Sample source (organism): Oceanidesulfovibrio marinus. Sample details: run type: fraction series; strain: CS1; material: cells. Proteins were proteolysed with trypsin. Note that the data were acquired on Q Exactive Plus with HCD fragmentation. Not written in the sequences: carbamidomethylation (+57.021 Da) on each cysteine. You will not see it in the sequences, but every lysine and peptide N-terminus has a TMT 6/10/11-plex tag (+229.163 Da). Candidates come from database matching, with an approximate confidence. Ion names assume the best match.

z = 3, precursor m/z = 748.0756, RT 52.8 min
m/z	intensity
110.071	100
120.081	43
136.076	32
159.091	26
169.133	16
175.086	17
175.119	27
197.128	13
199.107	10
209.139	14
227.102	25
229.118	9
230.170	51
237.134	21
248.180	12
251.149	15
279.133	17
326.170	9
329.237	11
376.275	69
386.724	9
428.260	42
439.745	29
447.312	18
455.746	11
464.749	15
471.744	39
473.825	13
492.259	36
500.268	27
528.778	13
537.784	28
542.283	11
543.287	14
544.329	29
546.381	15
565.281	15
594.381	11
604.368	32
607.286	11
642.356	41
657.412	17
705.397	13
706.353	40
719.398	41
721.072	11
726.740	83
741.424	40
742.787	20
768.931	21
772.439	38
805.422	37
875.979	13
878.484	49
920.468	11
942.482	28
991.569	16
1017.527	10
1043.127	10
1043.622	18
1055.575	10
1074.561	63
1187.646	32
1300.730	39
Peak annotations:
175.119  y1 +R
492.259  y4 +GLM(ox)
607.286  y5 +D
706.353  y6 +V
805.422  y7 +V
942.482  y8 +H
471.744  y8²⁺
1055.575  y9 +L
544.329  b3 +SNI
657.412  b4 +L
772.439  b5 +D
1074.561  b9
1187.646  b10 +L
1300.730  b11 +L
719.398  b12²⁺ +H
768.931  b13²⁺ +V
875.979  b15²⁺ +VD
428.260  y4-CH4SO
543.287  y5-CH4SO
642.356  y6-CH4SO
741.424  y7-CH4SO
878.484  y8-CH4SO
439.745  y8-CH4SO²⁺
991.569  y9-CH4SO
726.740  prec-CH4SO³⁺
110.071  immonium H
230.170  tag ion
Putative peptide: SNILDSSAGLLHVVDGLM(ox)R (near certain)
Modifications: oxidation on M18; Mass error: +2.7 ppm; Bond coverage: 11 of 18; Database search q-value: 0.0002; Precursor neutral mass: 2241.205 Da; Order not shown by the fragments: S1-I3, S6-G9, G16-M18